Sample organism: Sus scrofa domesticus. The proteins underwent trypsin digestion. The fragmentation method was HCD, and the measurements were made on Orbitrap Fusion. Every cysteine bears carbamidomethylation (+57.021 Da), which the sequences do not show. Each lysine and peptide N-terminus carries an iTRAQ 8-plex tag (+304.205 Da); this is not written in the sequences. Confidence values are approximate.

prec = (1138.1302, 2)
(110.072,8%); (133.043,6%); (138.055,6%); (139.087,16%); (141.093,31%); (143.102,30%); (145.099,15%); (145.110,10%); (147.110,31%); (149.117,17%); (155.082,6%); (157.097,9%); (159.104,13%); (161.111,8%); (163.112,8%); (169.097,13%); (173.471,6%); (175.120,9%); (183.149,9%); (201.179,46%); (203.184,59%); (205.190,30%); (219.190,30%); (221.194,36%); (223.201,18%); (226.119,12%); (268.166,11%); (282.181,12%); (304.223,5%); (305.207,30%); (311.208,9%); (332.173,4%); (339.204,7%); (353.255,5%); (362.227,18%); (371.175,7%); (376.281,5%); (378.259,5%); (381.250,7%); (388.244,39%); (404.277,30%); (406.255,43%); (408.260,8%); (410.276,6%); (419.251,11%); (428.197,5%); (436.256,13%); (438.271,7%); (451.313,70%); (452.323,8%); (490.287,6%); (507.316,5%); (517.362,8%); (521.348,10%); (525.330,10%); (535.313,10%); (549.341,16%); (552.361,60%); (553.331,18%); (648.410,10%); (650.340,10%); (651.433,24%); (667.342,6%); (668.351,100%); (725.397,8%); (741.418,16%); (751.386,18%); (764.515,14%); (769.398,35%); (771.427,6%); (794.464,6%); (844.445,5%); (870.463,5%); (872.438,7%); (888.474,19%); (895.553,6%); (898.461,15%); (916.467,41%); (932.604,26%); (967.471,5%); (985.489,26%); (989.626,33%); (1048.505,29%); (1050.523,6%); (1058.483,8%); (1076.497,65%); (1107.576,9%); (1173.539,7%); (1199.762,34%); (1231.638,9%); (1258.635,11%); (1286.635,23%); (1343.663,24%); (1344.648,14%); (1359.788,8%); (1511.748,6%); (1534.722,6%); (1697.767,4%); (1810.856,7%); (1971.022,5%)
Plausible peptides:
1. TFDTFCPLGPALVTK (0.99)
Calculated mass: 2274.2543 Da; Precursor error: -3.7 ppm; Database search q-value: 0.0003; Observed mass: 2274.246 Da
Fragment matches: 451.313 y1, 552.361 y2, 651.433 y3, 764.515 y4, 932.604 y6, 989.626 y7, 1199.762 y9, 1359.788 y10, 406.255 b1, 553.331 b2, 668.351 b3, 769.398 b4, 916.467 b5, 1076.497 b6, 1173.539 b7, 1286.635 b8, 1343.663 b9, 1511.748 b11, 535.313 b2-H2O, 650.340 b3-H2O, 751.386 b4-H2O, 898.461 b5-H2O, 1058.483 b6-H2O, 378.259 a1, 525.330 a2, 888.474 a5, 1048.505 a6, 1258.635 a8, 155.082 internal-GP, 169.097 internal-PA, 226.119 internal-GPA, 268.166 internal-PLG, 282.181 internal-PAL, 339.204 internal-LGPA, 371.175 internal-CPL, 381.250 internal-PALV, 428.197 internal-CPLG, 436.256 internal-PLGPA, 549.341 internal-PLGPAL, 133.043 immonium C(cam)